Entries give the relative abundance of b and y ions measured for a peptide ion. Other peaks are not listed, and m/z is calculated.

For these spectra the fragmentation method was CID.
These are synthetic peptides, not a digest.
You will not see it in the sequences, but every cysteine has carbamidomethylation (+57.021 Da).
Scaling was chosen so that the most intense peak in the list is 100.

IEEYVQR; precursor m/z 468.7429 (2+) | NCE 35
  175.119 ... 4 y1
  243.134 ... 39 b2
  303.178 ... 9 y2
  372.177 ... 10 b3
  402.246 ... 10 y3
  412.201 ... 2 y6++
  535.240 ... 4 b4
  565.309 ... 20 y4
  634.308 ... 5 b5
  694.352 ... 100 y5
  762.367 ... 5 b6
  823.394 ... 11 y6

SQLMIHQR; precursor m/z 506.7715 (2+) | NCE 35
  175.119 ... 7 y1
  216.098 ... 65 b2
  277.164 ... 4 y4++
  303.178 ... 35 y2
  329.182 ... 55 b3
  342.684 ... 7 y5++
  399.226 ... 60 y6++
  440.236 ... 85 y3
  460.222 ... 20 b4
  463.255 ... 8 y7++
  553.320 ... 78 y4
  573.307 ... 15 b5
  684.361 ... 100 y5
  710.365 ... 27 b6
  797.445 ... 98 y6
  838.424 ... 14 b7

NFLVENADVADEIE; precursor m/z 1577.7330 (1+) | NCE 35
  603.314 ... 2 b5
  717.357 ... 1 b6
  788.394 ... 13 b7
  790.346 ... 2 y7
  861.384 ... 2 y8
  903.421 ... 13 b8
  975.427 ... 6 y9
  1002.489 ... 35 b9
  1073.526 ... 26 b10
  1104.469 ... 9 y10
  1188.553 ... 20 b11
  1203.538 ... 6 y11
  1316.622 ... 10 y12
  1317.596 ... 50 b12
  1430.680 ... 100 b13
  1463.690 ... 3 y13

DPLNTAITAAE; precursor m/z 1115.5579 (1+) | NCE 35
  541.262 ... 3 b5
  612.299 ... 11 b6
  676.351 ... 2 y7
  725.383 ... 44 b7
  790.394 ... 2 y8
  826.430 ... 29 b8
  897.468 ... 82 b9
  968.505 ... 100 b10
  1000.531 ... 2 y10

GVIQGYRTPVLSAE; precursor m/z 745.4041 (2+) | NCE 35
  219.098 ... 4 y2
  270.181 ... 4 b3
  306.130 ... 22 y3
  398.240 ... 4 b4
  419.214 ... 33 y4
  455.261 ... 3 b5
  518.282 ... 3 y5
  536.301 ... 10 b10++
  592.843 ... 29 b11++
  610.817 ... 16 y11++
  615.335 ... 68 y6
  618.325 ... 14 b6
  636.359 ... 97 b12++
  667.359 ... 29 y12++
  671.878 ... 96 b13++
  716.383 ... 28 y7
  716.893 ... 18 y13++
  774.426 ... 32 b7
  872.484 ... 18 y8
  875.473 ... 61 b8
  972.526 ... 3 b9
  1035.547 ... 11 y9
  1071.595 ... 76 b10
  1092.568 ... 32 y10
  1184.679 ... 100 b11
  1220.627 ... 6 y11
  1271.711 ... 11 b12
  1342.748 ... 3 b13

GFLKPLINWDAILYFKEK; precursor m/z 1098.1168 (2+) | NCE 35
  543.329 ... 3 b5
  551.319 ... 5 y4
  592.827 ... 1 b10++
  628.345 ... 2 b11++
  656.413 ... 4 b6
  684.887 ... 2 b12++
  714.382 ... 11 y5
  741.429 ... 2 b13++
  769.497 ... 10 b7
  770.414 ... 1 y12++
  822.961 ... 2 b14++
  826.956 ... 2 y13++
  827.466 ... 15 y6
  875.482 ... 11 y14++
  883.540 ... 7 b8
  939.530 ... 18 y15++
  940.550 ... 5 y7
  960.543 ... 5 b16++
  996.072 ... 7 y16++
  1011.587 ... 19 y8
  1025.064 ... 23 b17++
  1069.619 ... 35 b9
  1126.614 ... 8 y9
  1184.646 ... 17 b10
  1255.683 ... 3 b11
  1312.694 ... 7 y10
  1368.767 ... 10 b12
  1426.737 ... 24 y11
  1481.851 ... 6 b13
  1539.821 ... 7 y12
  1644.915 ... 9 b14
  1652.905 ... 3 y13
  1749.957 ... 100 y14
  1791.983 ... 6 b15
  1878.052 ... 1 y15

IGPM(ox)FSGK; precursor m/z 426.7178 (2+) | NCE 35
  171.113 ... 6 b2
  204.134 ... 1 y2
  291.166 ... 2 y3
  341.665 ... 100 y6++
  370.176 ... 25 y7++
  415.201 ... 3 b4
  438.235 ... 3 y4
  562.269 ... 1 b5
  585.270 ... 2 y5
  682.323 ... 21 y6
  739.344 ... 26 y7